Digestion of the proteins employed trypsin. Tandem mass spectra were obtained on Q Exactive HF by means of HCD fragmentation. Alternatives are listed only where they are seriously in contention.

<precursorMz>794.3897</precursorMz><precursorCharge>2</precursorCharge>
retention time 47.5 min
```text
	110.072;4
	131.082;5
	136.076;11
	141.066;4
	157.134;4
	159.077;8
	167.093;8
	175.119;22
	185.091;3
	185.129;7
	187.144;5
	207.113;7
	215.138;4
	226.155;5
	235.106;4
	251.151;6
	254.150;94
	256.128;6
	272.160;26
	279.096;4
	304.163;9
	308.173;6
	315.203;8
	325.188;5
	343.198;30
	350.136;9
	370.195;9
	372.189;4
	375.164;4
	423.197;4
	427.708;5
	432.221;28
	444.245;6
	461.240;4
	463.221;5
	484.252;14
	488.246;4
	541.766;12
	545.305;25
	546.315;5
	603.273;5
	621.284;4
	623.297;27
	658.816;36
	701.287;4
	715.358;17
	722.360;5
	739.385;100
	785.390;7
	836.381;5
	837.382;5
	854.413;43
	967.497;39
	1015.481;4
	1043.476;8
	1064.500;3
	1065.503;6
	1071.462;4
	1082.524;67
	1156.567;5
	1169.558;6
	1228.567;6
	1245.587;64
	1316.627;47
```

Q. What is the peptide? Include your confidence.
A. GTIAYDIDH[Carbamidomethyl]IQER - 90%

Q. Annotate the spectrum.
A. 110.07 imm H | 131.08 a2 | 136.08 imm Y | 141.07 b2-H2O | 157.13 internal-IA-CO | 159.08 b2 | 175.12 y1 | 185.13 internal-IA | 187.14 internal-TI-CO | 207.11 internal-AY-CO | 215.14 internal-TI | 235.11 internal-AY | 254.15 b3-H2O | 272.16 b3 | 279.10 internal-YD | 304.16 y2 | 308.17 internal-H[Carbamidomethyl]I | 315.20 a4 | 325.19 b4-H2O | 343.20 b4 | 350.14 internal-AYD | 423.20 internal-IDH[Carbamidomethyl] | 427.71 y6++ | 432.22 y3 | 463.22 internal-IAYD | 484.25 y7++ | 488.25 b5-H2O | 541.77 y8++ | 545.31 y4 | 603.27 b6-H2O | 621.28 b6 | 623.30 y9++ | 658.82 y10++ | 715.36 y11++ | 722.36 y5-NH3 | 739.39 y5 | 785.39 prec-H2O++ | 837.38 y6-NH3 | 854.41 y6 | 967.50 y7 | 1015.48 a9 | 1043.48 b9 | 1065.50 y8-NH3 | 1082.52 y8 | 1156.57 b10 | 1228.57 y9-NH3 | 1245.59 y9 | 1316.63 y10

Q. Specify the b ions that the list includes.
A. b2, b3, b4, b6, b9 and b10.

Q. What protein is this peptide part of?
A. Pyruvate dehydrogenase E1 component subunit alpha (Pdha1, Q7KVX1), residues 426 to 438.

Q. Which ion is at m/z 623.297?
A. At m/z 623.297 the ion is y9++, which denotes the last 9 residues (YDIDHIQER), charge 2+.